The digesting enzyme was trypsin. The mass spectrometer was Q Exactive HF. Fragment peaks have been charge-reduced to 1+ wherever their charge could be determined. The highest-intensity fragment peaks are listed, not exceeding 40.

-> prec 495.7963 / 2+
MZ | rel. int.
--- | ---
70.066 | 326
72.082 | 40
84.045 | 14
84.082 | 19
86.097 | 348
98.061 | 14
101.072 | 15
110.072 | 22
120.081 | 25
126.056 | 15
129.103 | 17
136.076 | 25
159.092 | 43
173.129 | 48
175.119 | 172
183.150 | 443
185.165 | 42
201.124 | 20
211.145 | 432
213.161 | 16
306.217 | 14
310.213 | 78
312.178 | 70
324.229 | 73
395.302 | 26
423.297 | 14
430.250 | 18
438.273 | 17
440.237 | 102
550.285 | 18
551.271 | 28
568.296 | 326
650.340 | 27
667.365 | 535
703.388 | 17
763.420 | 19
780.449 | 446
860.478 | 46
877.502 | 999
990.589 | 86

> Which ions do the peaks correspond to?
70.066 imm. P | 72.082 imm. V | 84.045 imm. Q-NH3 | 86.097 imm. L/I | 101.072 imm. Q | 110.072 imm. H | 175.119 y1 | 183.150 a2 | 185.165 int. LV-CO | 211.145 b2 | 213.161 int. LV | 306.217 b3-H2O | 310.213 int. PLV | 312.178 y2 | 324.229 b3 | 395.302 a4 | 423.297 b4 | 438.273 int. PLVQ | 440.237 y3 | 550.285 y4-H2O | 551.271 y4-NH3 | 568.296 y4 | 650.340 y5-NH3 | 667.365 y5 | 703.388 int. PLVQQH | 763.420 y6-NH3 | 780.449 y6 | 860.478 y7-NH3 | 877.502 y7 | 990.589 parent

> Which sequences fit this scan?
1) LPLVQQHR | 99%

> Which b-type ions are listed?
b2, b3 and b4.